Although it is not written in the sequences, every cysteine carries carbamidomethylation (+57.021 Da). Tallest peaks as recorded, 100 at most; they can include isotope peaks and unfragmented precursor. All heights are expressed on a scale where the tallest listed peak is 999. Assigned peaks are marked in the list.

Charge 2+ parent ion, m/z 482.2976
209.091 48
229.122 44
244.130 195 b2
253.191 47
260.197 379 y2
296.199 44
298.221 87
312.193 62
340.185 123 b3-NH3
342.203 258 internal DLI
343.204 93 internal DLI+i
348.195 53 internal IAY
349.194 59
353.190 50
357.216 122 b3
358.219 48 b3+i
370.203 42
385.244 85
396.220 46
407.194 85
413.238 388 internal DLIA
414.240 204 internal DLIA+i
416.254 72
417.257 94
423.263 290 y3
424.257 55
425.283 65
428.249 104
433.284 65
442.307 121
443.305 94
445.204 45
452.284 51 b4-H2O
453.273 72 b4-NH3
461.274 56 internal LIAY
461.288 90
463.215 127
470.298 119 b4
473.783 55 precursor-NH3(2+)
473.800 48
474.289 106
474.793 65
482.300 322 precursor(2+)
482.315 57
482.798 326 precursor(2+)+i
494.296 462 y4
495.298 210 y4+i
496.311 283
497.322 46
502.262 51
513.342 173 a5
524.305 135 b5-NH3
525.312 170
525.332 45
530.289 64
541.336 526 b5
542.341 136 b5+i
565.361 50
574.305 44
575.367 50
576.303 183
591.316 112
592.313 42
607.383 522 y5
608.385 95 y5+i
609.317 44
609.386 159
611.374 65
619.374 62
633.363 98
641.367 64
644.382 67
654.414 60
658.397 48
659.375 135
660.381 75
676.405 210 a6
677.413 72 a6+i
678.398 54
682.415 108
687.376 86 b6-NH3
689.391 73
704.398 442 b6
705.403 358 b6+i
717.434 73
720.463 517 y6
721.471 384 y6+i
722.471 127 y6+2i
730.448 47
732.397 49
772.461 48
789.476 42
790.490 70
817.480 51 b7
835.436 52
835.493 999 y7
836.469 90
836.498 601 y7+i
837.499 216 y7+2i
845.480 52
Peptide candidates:
1. KDLIAYLK, 99%
Chemical formula: C46H78N10O12
Backbone bonds with an ion: 7 of 7
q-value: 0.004
Measured neutral mass: 962.581 Da
Order not fixed by the main ion series: none

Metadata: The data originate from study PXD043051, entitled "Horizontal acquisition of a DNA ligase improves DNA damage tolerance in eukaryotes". The specimen is from Adineta vaga. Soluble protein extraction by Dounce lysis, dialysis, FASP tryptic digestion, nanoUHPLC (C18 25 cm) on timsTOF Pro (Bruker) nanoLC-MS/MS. The sample: material: whole animal soluble protein extract. The digest was prepared with trypsin. MS used: timsTOF Pro.